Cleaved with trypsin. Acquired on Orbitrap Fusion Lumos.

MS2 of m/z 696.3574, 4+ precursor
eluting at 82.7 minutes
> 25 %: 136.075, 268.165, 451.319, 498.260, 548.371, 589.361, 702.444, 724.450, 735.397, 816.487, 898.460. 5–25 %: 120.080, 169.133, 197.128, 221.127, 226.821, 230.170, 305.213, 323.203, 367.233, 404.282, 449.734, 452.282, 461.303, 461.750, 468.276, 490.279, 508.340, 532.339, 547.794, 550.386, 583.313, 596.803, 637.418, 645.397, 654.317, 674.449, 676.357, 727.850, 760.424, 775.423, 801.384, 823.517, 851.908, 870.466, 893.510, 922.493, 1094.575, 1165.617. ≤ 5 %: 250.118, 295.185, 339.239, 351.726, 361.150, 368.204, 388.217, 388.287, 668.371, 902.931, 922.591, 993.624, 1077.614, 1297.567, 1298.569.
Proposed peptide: [TMTpro]-VGAGINYTTFFDNGFNDHGK[TMTpro]
Probability correct: 99%
Calculated monoisotopic mass: 2781.4008 Da | Matched intensity: 40% | Cleavages seen: 15 of 19 | Precursor neutral mass: 2781.400 Da | Cleavage: one end was not made by the enzyme | Order taken from the database: Y7-T8, N13-N16
Ion assignments:
b4 589.361
y1 451.319
b6 816.487
imm. Y 136.075
b5 702.444
y2 508.340
y10++ 727.850
imm. F 120.080
y8++ 596.803
b3 532.339
y9++ 654.317
y3 645.397
y11++ 801.384
y12++ 851.908
b1 404.282
b2 461.303
a5 674.449
whole tag 305.213
y4 760.424
y3++ 323.203